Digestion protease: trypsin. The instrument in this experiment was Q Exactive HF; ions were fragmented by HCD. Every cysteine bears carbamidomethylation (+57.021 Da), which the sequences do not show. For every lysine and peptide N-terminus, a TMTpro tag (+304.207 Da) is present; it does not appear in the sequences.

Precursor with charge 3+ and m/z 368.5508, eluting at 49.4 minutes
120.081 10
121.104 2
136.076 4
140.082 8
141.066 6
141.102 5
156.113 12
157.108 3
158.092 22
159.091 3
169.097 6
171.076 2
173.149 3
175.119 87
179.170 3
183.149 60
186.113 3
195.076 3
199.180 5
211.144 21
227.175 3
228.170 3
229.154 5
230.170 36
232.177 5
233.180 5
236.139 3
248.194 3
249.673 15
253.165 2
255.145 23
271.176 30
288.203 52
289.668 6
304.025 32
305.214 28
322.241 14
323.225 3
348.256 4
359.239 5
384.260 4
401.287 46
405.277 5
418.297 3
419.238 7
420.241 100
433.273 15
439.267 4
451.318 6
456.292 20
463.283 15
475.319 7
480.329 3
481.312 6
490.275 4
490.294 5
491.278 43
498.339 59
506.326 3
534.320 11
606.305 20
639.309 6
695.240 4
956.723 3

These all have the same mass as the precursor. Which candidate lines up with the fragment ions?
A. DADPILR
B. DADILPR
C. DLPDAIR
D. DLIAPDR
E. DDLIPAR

The answer is A.

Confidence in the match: confident, 99%
What each peak is: y1 (175.119); y2 (288.203); y3 (401.287); y4 (498.339); y4++ (249.673); b1 (420.241); b2 (491.278); b3 (606.305); y1-H2O (157.108); y1-NH3 (158.092); y2-NH3 (271.176); y3-NH3 (384.260); y4-H2O (480.329); y4-NH3 (481.312); a2 (463.283); int PI-CO (183.149); int IL-CO (199.180); int PI (211.144); int IL (227.175); intact tag (305.214)